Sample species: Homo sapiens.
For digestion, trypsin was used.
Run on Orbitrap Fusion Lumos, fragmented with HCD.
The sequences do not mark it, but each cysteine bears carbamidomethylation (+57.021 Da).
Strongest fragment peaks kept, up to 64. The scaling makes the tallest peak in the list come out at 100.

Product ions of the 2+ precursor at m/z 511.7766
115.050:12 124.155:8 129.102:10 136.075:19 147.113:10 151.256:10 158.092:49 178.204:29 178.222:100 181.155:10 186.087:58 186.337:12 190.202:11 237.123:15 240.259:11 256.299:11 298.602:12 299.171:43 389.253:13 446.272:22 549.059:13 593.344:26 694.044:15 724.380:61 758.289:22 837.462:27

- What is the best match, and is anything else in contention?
  NAIMFGK(gg)K
Match probability: 99%

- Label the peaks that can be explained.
  147.113 (y1), 389.253 (y2), 446.272 (y3), 593.344 (y4), 724.380 (y5), 837.462 (y6), 186.087 (b2), 299.171 (b3), 129.102 (y1-H2O), 158.092 (a2)

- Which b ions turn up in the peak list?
  b2 and b3.

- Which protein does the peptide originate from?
  FACT complex subunit SPT16 (SUPT16H, Q9Y5B9), residues 726 to 733.

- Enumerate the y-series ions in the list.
  y1, y2, y3, y4, y5 and y6.